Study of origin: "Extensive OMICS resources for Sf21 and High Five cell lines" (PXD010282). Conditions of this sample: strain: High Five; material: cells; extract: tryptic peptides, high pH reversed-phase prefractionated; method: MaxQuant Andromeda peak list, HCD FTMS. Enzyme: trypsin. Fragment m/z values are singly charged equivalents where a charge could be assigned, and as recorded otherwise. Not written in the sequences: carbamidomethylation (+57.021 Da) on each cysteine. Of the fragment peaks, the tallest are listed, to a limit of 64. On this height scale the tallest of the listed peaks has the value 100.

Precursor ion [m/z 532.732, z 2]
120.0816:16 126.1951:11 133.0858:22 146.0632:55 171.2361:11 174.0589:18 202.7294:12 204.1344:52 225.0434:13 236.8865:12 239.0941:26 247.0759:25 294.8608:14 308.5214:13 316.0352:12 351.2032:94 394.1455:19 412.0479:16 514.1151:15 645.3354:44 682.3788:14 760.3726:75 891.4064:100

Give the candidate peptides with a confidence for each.
[Acetyl]-MMDFFFGK
Certainty: 99%
Lower-ranked matches: none found

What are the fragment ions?
204.13 is y2; 351.20 is y3; 645.34 is y5; 760.37 is y6; 891.41 is y7; 174.06 is b1; 146.06 is a1; 247.08 is int MD; 394.15 is int MDF; 120.08 is Imm-F

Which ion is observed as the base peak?
m/z 891.4064: y7, the last 7 residues (MDFFFGK), charge 1+.

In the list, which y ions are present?
y2, y3, y5, y6 and y7.